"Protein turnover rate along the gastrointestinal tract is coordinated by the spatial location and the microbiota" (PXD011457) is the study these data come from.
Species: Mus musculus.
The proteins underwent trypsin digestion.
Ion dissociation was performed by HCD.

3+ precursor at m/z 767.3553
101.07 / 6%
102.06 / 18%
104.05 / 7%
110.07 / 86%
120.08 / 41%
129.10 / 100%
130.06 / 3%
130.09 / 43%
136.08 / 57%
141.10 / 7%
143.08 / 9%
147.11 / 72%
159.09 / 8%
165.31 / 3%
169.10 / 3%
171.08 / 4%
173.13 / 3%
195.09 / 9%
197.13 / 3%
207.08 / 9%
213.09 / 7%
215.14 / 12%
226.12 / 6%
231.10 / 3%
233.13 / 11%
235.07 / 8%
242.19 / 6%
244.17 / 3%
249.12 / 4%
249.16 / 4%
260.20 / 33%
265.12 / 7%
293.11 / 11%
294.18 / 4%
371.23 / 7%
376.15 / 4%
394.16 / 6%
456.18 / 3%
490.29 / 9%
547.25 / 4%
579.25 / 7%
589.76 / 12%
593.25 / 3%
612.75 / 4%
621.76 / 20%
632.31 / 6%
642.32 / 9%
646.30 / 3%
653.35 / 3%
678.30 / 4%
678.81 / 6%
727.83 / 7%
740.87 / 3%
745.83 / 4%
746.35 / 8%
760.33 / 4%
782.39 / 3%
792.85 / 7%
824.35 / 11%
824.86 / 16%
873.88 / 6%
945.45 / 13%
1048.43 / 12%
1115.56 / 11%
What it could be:
* M(+15.99)SGN(+0.98)GRELGEHGLYEYTELK - 75%
Ion assignments: 147.11: y1, 260.20: y2, 490.29: y4, 653.35: y5, 782.39: y6, 945.45: y7, 1115.56: y9, 235.07: b2, 1048.43: b10, 593.25: b11++, 621.76: b12++, 678.30: b13++, 824.35: b15++, 129.10: y1-H2O, 130.09: y1-NH3, 242.19: y2-H2O, 371.23: y3-H2O, 171.08: b2-CH4SO, 612.75: b12-H2O++, 207.08: a2, 195.09: HG internal, 213.09: TE-H2O internal, 231.10: TE internal, 265.12: YT internal, 293.11: YE internal, 376.15: EYT-H2O internal, 394.16: EYT internal, 456.18: YEY internal, 102.06: E immonium, 104.05: M immonium, 110.07: H immonium, 136.08: Y immonium, 678.81: b13++ isotope, 824.86: b15++ isotope